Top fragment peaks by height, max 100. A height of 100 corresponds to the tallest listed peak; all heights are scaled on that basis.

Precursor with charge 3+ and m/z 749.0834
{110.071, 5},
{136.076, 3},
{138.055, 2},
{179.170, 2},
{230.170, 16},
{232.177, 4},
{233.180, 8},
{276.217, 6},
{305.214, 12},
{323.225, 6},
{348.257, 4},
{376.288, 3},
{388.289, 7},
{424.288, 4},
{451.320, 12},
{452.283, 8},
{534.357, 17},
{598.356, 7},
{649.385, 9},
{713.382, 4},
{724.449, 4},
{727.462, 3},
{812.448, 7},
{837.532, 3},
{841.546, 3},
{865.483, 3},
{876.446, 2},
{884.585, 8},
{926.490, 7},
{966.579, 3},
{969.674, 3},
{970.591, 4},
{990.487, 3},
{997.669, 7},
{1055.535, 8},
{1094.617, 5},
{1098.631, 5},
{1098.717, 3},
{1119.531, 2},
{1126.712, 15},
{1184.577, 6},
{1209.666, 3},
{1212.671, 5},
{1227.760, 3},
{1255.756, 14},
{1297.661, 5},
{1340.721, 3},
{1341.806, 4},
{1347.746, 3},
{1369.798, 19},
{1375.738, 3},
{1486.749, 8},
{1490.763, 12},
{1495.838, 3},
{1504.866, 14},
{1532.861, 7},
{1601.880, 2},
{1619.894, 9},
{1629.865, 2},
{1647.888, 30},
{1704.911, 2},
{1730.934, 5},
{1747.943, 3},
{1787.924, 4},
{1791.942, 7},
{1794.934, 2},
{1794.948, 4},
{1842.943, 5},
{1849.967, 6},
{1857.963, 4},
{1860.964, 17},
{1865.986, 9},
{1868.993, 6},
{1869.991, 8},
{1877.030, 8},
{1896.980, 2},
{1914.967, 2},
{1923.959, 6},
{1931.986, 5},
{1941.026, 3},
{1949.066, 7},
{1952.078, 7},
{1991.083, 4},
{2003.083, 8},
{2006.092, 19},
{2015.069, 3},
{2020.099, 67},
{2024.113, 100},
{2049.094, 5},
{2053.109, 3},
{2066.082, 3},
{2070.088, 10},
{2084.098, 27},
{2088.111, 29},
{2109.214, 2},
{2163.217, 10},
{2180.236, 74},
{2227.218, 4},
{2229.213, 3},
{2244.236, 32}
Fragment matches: 451.320 y1, 598.356 y2, 713.382 y3, 876.446 y4, 990.487 y5, 1119.531 y6, 452.283 b1, 884.585 b2, 997.669 b3, 1126.712 b4, 1255.756 b5, 1369.798 b6, 1532.861 b7, 1647.888 b8, 1794.934 b9, 534.357 y2-CH4SO, 649.385 y3-CH4SO, 812.448 y4-CH4SO, 926.490 y5-CH4SO, 1055.535 y6-CH4SO, 1184.577 y7-CH4SO, 1297.661 y8-CH4SO, 1629.865 b8-H2O, 1730.934 b9-CH4SO, 424.288 a1, 969.674 a3, 1098.717 a4, 1227.760 a5, 1341.806 a6, 1504.866 a7, 1619.894 a8, 136.076 Y immonium, 305.214 tag ion
Call: (+304.21)-FK(+304.21)LEENYDM(+15.99)K(+304.21)
How sure: confident
Not ruled out: none
Chemical formula: C83[13C]21H164N16[15N]6O29S; Mass error: +0.1 ppm; Matched intensity: 28%; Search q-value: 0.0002; Source protein: Serpin B6 (Serpinb6a, A0ABK0LM84); Position in protein: 340-349; Order taken from the database: none

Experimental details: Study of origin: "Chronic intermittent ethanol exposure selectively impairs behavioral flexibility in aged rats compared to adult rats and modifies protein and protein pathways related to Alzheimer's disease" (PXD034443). The sample under study is from Rattus norvegicus. Proteins were subjected to digestion with trypsin. Data were collected on Q Exactive HF.